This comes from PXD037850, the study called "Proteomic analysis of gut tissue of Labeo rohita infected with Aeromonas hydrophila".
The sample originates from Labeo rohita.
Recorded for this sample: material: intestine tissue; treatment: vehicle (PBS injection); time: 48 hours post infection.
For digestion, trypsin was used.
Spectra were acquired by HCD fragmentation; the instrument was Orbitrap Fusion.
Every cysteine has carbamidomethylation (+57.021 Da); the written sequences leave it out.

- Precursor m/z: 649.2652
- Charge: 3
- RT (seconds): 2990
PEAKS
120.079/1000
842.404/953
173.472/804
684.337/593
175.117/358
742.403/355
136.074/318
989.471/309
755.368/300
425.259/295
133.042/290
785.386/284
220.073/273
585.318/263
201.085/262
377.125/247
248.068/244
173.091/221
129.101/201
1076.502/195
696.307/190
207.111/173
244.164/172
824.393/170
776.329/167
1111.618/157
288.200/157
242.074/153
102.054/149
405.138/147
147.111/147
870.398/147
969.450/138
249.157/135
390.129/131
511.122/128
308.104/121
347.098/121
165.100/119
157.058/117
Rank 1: CSFCGEESFGTGSDHIR (near certain, 99%)
Modified residues: only the fixed ones
Error: +0.4 ppm
Backbone bonds with an ion: 11 of 16
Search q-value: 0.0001
Protein: Phosphoglucomutase 5 (ROHU_026254, A0A498MBC1)
Annotated peaks:
ion	m/z
y1	175.117
y2	288.200
y3	425.259
y6	684.337
y7	785.386
y8	842.404
y9	989.471
y10	1076.502
y13++	696.307
y14++	776.329
b2	248.068
y8-H2O	824.393
b3-H2O	377.125
a1	133.042
a2	220.073
internal-FC	308.104
internal-CGE	347.098
immonium E	102.054
immonium F	120.079